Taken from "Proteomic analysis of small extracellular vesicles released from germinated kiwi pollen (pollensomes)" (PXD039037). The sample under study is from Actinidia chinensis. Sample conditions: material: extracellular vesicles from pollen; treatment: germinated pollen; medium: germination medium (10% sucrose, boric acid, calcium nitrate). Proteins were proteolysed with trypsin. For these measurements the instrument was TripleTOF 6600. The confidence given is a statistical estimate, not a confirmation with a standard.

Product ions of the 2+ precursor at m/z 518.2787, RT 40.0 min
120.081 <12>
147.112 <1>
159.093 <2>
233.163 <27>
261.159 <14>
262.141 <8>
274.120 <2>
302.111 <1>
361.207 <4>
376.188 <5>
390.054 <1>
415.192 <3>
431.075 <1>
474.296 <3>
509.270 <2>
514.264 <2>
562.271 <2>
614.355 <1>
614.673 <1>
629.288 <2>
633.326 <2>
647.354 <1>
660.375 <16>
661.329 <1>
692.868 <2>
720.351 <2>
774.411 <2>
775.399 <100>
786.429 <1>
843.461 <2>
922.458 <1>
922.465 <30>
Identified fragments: 147.11 is y1; 262.14 is y2; 361.21 is y3; 474.30 is y4; 660.38 is y5; 775.40 is y6; 922.47 is y7; 261.16 is b2; 376.19 is b3; 562.27 is b4; 774.41 is b6; 233.16 is a2; 509.27 is precursor-H2O(2+); 514.26 is int DWLV; 120.08 is imm F; 159.09 is imm W
Hits:
#1 LFDWLVDK, likely
#2 LFDWIVDK, unlikely
I/L variants: identical fragment masses.
Observed mass: 1034.543 Da